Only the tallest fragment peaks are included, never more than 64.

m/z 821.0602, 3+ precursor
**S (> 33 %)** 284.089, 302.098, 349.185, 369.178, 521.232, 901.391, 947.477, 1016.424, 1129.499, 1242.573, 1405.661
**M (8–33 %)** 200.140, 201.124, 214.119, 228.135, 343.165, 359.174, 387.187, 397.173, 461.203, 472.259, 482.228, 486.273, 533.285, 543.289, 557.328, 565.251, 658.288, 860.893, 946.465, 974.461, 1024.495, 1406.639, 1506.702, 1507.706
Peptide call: EGDIVNIDVTYLLDGWHGDSSR
Confidence: 0.99
Modified residues: none | Calculated mass: 2460.1557 Da | Precursor error: +1.2 ppm | Intensity explained: 68% | Protein: Methionine aminopeptidase (map, Q57CL4) | Position in protein: 103-124 | Organism: Brucella abortus
Fragment ions:
m/z 901.39: y8
m/z 1016.42: y9
m/z 302.10: b3
m/z 1129.50: y10
m/z 1242.57: y11
m/z 284.09: b3-18
m/z 349.19: y3
m/z 521.23: y5
m/z 1405.66: y12
m/z 1507.71: y13 13C
m/z 1506.70: y13
m/z 860.89: y15^2
m/z 228.14: int NI
m/z 397.17: b4-18
m/z 658.29: y6
m/z 201.12: int VT
m/z 974.46: y17^2
m/z 565.25: y10^2
m/z 200.14: int NI-28
m/z 214.12: int VN

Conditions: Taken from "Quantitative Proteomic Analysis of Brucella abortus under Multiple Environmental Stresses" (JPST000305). Taxonomy: Brucella abortus. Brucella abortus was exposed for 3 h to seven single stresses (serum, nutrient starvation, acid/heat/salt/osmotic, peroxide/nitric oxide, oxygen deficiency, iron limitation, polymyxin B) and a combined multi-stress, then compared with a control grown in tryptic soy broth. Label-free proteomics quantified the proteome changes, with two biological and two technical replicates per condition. Conditions of this sample: strain: 104-M; material: cells. enzyme=trypsin. Instrument of acquisition: Q Exactive.